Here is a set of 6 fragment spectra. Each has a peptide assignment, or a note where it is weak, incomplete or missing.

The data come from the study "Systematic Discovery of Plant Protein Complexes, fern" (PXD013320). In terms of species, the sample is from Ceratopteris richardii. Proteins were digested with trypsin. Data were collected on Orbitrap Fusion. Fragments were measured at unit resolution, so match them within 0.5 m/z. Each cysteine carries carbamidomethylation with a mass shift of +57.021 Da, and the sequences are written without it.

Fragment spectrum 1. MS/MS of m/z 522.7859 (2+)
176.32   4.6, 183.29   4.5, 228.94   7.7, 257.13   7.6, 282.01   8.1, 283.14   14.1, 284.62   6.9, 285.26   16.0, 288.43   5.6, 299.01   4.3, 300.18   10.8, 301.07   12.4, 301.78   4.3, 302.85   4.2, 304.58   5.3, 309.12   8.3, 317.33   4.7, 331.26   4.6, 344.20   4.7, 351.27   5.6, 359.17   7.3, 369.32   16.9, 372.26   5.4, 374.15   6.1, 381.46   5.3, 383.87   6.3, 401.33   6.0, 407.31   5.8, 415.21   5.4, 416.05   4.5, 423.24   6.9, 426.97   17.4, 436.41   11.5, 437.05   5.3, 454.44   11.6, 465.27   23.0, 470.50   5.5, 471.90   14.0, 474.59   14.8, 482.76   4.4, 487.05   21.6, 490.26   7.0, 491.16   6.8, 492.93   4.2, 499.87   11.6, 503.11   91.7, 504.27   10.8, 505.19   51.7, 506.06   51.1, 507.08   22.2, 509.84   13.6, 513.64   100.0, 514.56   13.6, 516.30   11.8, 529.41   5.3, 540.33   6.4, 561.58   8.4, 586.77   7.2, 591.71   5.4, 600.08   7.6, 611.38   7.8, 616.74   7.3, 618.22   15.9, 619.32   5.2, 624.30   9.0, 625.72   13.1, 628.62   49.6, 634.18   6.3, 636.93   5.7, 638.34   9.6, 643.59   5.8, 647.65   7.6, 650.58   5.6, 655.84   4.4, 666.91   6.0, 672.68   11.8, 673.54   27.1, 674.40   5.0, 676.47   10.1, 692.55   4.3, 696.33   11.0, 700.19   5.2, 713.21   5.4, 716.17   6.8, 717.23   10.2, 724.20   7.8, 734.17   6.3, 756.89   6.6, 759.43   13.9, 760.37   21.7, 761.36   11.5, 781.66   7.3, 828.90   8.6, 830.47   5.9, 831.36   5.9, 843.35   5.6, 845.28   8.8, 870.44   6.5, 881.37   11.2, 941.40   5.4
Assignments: none made
Best match: unassigned

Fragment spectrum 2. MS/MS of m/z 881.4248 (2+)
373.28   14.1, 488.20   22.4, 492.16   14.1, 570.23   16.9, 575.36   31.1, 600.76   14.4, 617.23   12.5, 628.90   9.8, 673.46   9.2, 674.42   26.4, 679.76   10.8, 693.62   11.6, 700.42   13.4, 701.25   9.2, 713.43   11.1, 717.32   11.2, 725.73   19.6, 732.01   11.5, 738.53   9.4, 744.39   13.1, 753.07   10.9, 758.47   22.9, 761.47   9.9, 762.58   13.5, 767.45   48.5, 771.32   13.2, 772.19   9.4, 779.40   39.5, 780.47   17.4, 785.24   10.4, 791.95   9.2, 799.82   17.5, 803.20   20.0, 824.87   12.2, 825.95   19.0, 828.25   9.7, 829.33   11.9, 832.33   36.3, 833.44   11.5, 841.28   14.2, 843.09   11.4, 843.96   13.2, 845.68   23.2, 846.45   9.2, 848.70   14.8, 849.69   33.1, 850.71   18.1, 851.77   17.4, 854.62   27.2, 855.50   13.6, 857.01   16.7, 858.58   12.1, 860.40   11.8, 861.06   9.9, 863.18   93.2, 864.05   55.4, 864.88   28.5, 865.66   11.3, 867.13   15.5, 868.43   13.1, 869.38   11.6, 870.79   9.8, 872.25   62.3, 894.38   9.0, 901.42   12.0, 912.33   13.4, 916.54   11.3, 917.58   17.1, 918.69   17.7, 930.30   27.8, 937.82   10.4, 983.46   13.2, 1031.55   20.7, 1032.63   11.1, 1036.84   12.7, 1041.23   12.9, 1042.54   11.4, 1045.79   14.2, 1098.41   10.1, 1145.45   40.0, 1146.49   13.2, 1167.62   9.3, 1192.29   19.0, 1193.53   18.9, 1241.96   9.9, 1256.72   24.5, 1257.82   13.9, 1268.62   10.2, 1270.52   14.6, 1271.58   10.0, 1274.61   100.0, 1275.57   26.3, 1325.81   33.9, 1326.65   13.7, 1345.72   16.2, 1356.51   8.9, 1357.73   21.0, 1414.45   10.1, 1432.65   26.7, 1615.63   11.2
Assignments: y11 = 1274.61, parent-H2O^2 = 872.25, y14^2 = 767.45, y10 = 1145.45, y5 = 575.36, y13 = 1432.65, y6 = 674.42, y11 iso1 = 1275.57, b5 = 488.20, y9 = 1031.55, y12 = 1345.72, y10 iso1 = 1146.49, b6 = 617.23, b8-NH3 = 829.33, y8 = 916.54, b15 = 1615.63, y9 iso1 = 1032.63, b8-H2O = 828.25, y12^2 = 673.46
Best match: EVTSAENDLEVEDLAK
Confidence in the match: 0.99
Other possibilities: -
Precursor error: +2.0 ppm | Cleavages seen: 10 of 15 | From protein: Cysteine proteinase inhibitor (KP509_04G074800, A0A8T2UUC9) | Location: 40-55

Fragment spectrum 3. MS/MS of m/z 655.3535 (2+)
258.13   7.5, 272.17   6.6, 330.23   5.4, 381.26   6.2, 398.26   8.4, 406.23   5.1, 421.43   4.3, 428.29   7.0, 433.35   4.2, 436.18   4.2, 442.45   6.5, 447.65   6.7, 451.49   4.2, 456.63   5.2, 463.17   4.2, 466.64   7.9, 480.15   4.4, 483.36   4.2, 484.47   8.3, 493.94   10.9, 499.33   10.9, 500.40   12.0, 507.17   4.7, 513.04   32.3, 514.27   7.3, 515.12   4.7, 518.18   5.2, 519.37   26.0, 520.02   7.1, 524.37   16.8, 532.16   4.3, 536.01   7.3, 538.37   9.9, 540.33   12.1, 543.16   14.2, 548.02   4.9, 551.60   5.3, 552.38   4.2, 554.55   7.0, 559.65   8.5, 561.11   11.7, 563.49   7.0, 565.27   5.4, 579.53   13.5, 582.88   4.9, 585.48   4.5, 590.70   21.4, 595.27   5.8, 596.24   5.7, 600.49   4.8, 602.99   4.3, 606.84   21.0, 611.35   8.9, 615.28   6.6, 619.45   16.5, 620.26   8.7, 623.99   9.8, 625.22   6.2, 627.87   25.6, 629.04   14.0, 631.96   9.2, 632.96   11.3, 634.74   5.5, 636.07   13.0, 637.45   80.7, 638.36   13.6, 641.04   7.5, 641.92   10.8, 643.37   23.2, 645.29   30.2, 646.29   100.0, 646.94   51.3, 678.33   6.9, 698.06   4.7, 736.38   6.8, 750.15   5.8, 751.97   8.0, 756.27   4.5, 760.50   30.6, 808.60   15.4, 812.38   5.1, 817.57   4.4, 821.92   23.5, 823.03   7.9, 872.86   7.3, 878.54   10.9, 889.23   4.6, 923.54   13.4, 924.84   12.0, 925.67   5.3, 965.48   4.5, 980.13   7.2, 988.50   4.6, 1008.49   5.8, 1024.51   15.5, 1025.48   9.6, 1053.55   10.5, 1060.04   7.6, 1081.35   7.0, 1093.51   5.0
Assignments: parent-H2O^2 = 646.29, y9^2 = 513.04, y7 = 760.50, b6-H2O = 645.29, y5 = 519.37, y9 = 1024.51, y8 = 923.54, y9 iso1 = 1025.48, a3 = 258.13, b5-H2O = 532.16
Best match: EGVTYLKPSTSK
Confidence in the match: 0.95
Other possibilities: -
Precursor error: -0.1 ppm | Cleavages seen: 4 of 11 | From protein: Uncharacterized protein (KP509_01G065500, A0A8T2VH17) | Location: 196-207

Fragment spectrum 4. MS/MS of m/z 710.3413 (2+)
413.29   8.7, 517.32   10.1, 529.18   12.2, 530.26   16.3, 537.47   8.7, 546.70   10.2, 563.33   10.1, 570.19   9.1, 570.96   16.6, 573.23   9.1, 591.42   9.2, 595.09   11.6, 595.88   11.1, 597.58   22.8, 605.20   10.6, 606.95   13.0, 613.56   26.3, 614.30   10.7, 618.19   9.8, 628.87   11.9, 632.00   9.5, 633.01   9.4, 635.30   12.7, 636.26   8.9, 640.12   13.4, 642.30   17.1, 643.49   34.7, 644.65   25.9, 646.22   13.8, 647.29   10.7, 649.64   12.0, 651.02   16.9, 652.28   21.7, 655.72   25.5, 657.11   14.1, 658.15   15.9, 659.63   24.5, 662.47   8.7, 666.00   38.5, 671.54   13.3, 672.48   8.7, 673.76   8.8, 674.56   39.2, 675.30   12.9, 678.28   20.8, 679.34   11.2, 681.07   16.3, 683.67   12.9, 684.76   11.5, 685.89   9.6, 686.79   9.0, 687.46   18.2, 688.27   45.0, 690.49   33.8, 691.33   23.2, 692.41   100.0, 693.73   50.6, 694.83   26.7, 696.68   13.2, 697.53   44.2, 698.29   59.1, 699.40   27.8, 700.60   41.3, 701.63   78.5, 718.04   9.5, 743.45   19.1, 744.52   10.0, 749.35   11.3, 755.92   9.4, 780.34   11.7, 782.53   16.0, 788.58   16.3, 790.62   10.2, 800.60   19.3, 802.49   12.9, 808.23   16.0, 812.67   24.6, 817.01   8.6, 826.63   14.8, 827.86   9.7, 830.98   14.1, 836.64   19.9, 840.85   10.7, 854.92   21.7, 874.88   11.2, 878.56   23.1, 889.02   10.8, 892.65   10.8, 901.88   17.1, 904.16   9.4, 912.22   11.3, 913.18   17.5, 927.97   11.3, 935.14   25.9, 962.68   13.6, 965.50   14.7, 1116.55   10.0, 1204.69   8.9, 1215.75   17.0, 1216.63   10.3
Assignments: none made
Best match: unidentified

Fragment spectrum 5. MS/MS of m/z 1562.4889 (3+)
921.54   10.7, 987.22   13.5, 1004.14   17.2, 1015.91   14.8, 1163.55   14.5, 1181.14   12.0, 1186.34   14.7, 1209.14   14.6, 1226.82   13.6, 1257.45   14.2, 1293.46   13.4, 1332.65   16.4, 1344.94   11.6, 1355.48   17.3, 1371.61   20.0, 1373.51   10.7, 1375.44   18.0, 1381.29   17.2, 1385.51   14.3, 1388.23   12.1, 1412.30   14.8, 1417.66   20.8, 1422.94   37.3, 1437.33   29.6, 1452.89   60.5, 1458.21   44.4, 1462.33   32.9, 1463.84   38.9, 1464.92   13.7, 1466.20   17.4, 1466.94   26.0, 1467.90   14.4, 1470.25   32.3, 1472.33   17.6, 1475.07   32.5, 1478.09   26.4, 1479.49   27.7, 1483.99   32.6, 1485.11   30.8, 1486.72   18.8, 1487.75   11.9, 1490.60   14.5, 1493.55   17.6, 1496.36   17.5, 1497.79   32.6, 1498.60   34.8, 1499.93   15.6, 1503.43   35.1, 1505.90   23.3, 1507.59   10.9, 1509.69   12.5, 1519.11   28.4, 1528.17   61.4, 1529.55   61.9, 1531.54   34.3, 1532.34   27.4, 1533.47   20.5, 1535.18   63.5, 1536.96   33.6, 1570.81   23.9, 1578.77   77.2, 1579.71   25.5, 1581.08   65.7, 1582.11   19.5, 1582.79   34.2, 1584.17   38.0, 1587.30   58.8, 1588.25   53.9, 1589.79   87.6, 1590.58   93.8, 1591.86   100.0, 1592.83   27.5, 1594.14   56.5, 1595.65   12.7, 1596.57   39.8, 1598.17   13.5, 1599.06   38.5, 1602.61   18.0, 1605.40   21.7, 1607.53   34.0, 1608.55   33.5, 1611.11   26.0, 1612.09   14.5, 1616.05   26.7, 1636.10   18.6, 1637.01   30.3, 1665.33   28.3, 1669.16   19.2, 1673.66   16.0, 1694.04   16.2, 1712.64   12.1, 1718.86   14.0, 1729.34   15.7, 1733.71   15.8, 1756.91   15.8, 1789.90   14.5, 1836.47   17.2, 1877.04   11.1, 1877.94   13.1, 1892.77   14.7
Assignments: none made
Best match: unknown

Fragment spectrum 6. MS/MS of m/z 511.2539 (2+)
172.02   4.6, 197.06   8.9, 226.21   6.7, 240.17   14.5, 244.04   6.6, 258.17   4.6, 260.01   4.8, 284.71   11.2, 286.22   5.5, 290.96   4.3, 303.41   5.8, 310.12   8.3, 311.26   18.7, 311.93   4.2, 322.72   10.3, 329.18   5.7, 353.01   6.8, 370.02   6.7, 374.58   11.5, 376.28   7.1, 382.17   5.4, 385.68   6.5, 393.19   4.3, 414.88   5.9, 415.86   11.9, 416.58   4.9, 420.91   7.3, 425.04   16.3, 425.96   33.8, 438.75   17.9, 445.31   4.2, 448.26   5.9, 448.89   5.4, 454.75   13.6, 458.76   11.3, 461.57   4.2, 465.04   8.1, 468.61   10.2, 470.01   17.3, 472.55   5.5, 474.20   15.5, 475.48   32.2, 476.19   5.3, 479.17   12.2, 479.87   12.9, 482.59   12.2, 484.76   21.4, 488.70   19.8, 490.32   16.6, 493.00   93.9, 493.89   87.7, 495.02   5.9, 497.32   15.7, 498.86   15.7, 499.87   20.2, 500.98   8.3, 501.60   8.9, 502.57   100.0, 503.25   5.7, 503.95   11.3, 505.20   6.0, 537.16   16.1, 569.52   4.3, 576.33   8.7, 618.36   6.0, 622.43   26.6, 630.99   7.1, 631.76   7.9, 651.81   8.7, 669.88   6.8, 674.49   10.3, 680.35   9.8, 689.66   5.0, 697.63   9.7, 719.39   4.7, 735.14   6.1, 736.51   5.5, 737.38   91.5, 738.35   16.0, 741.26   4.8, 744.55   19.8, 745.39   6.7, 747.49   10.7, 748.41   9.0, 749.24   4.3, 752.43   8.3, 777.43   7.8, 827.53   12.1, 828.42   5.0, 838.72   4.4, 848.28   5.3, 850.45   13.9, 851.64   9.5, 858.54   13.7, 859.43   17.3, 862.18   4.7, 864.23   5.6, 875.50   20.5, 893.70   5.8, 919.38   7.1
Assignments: parent-H2O^2 = 502.57, y6 = 737.38, y7^2 = 425.96, y4 = 475.48, y5 = 622.43, b8 = 875.50, y6 iso1 = 738.35, y7 = 850.45, b8-NH3 = 858.54, y7 iso1 = 851.64, b4-H2O = 382.17, y6-H2O = 719.39, b2 = 172.02
Best match: GNIDM(+15.99)TNIK
Confidence in the match: 0.90
Other possibilities: -
Precursor error: +2.2 ppm | Cleavages seen: 5 of 8